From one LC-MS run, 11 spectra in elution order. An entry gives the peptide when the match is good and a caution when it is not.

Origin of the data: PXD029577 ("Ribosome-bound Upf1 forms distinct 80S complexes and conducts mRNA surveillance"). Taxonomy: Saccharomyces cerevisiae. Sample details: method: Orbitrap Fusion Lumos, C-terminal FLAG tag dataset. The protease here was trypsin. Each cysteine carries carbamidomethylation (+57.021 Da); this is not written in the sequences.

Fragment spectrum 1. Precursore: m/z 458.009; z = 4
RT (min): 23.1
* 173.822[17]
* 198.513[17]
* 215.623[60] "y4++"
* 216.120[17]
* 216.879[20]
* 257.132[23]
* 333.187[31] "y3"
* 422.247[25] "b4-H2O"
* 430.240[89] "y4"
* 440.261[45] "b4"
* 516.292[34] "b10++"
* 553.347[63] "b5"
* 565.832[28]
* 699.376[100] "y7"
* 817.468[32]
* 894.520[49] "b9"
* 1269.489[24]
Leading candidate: RPVSIAAAQHVPTAPASR [90%]
Calculated monoisotopic mass: 1828.0068 Da

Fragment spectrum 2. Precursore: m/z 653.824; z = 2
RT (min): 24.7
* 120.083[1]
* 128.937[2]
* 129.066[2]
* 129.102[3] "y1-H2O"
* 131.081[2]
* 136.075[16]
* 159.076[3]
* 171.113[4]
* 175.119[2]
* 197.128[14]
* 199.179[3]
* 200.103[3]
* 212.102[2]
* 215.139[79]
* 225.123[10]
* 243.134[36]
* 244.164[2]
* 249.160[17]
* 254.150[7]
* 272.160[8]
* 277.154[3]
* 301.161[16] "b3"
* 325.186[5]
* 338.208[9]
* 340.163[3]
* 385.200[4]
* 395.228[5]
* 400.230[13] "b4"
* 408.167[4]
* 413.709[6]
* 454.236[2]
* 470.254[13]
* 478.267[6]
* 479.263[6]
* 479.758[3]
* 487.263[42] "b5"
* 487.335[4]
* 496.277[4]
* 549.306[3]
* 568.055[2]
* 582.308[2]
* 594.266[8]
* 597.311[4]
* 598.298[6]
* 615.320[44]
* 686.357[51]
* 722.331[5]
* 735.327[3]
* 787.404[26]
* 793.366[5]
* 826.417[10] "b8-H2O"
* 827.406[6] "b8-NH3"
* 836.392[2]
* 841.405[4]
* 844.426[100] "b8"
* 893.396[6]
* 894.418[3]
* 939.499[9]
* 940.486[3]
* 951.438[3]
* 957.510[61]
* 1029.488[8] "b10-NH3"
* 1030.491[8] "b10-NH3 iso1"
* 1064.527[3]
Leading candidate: RGSVSRSNDSNK [30%]

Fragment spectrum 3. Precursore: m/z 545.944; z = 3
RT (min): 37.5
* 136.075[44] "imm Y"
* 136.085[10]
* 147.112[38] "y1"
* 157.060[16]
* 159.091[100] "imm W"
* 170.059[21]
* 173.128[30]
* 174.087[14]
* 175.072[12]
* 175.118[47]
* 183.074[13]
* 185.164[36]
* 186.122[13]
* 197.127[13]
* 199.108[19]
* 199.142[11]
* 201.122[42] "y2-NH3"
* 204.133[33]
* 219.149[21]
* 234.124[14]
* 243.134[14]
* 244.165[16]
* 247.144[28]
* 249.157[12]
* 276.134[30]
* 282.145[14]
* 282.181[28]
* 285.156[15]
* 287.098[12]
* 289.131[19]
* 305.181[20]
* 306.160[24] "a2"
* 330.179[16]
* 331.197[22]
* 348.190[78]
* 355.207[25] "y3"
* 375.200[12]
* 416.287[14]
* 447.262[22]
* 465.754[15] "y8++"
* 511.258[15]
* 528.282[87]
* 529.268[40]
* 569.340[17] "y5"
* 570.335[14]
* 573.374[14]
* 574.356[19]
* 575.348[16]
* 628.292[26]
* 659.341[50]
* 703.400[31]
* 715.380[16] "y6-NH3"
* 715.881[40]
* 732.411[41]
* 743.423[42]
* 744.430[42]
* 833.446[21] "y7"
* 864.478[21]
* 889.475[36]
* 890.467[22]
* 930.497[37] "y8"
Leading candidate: WFVGDTPTYTIHAK [90%]
Calculated monoisotopic mass: 1634.8093 Da

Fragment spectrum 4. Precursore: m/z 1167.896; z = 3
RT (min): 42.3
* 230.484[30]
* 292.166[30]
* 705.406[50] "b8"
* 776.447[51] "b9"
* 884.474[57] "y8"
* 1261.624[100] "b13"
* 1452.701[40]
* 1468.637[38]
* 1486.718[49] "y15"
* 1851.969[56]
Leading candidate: AVGGIVAHAPSWDPNESDLVGGTNEGSPLDNAQVK [60%]

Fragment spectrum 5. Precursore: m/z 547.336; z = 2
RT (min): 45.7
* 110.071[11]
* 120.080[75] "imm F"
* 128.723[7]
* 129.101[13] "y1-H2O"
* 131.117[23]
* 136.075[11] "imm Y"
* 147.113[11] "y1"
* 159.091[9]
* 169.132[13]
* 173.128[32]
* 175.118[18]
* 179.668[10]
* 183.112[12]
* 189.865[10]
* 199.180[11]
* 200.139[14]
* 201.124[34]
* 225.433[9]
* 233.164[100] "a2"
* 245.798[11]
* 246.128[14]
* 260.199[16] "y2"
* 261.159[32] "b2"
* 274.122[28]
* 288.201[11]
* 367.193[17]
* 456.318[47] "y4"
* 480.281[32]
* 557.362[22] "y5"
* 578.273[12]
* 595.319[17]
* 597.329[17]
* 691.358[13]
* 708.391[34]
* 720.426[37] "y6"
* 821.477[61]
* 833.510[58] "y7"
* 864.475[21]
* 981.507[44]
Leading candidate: FIIYTPVLK [99%]
Calculated monoisotopic mass: 1092.6583 Da

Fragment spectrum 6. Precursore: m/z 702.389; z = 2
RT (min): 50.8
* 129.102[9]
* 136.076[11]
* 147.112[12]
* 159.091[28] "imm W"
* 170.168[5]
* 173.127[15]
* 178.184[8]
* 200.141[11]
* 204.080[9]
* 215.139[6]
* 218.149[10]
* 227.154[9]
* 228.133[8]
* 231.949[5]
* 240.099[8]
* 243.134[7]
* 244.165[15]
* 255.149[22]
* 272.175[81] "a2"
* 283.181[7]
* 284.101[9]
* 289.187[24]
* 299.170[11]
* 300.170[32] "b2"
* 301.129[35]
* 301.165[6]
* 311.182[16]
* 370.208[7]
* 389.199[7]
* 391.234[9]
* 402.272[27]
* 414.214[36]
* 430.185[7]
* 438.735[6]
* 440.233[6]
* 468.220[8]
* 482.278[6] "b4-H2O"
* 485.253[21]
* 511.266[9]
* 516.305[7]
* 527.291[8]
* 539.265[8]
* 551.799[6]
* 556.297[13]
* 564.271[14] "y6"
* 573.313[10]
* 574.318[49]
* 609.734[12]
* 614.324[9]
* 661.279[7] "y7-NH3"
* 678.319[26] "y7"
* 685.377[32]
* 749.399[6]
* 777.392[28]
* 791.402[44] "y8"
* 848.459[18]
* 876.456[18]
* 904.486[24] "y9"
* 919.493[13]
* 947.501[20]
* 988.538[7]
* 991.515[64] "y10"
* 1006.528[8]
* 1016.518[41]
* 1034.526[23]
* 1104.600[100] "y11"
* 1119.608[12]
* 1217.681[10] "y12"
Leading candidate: WILSILNSGSASR [99%]
Calculated monoisotopic mass: 1402.7569 Da

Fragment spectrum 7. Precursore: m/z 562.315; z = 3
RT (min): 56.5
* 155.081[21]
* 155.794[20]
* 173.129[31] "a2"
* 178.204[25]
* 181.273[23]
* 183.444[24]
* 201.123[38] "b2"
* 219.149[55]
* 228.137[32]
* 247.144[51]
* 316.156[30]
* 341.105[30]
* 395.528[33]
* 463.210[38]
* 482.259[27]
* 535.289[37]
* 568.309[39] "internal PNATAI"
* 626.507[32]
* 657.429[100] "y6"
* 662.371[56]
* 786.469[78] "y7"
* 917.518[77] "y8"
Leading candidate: LSPNATAIMEGLNLLK [90%]
Calculated monoisotopic mass: 1683.9229 Da

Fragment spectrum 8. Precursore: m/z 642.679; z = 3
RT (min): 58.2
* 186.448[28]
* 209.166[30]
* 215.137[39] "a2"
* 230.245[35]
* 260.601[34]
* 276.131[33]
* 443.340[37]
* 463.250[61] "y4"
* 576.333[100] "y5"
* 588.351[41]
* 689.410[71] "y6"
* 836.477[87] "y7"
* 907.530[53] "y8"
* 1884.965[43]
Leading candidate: ELETQIASFAFLINTTK [90%]
Calculated monoisotopic mass: 1925.0146 Da

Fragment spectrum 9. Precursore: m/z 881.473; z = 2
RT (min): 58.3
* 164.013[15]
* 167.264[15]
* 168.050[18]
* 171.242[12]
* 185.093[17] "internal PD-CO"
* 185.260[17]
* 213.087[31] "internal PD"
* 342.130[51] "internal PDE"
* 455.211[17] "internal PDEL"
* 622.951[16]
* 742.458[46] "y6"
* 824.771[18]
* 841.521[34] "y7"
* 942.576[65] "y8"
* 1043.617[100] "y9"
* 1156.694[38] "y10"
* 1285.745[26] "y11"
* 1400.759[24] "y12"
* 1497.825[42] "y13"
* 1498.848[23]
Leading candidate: YTPDELTTVLNQLVR [99%]
Calculated monoisotopic mass: 1760.9309 Da

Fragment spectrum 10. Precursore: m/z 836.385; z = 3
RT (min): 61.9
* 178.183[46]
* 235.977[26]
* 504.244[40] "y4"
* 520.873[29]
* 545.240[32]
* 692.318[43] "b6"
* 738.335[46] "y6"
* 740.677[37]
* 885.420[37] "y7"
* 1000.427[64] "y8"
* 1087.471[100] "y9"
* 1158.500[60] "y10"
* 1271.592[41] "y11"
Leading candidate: ISSQEFPNFADLASDFYAEAER [90%]
Calculated monoisotopic mass: 2506.1288 Da

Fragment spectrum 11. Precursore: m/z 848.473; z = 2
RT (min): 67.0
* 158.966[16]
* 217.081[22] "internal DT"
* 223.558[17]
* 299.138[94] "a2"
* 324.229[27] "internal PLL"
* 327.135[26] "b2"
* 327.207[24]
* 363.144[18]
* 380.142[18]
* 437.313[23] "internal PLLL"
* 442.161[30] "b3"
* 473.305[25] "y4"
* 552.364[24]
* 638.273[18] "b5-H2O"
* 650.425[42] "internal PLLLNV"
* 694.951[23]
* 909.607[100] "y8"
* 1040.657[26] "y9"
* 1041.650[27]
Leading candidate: YYDTLMPLLLNVLK [90%]
Calculated monoisotopic mass: 1694.9317 Da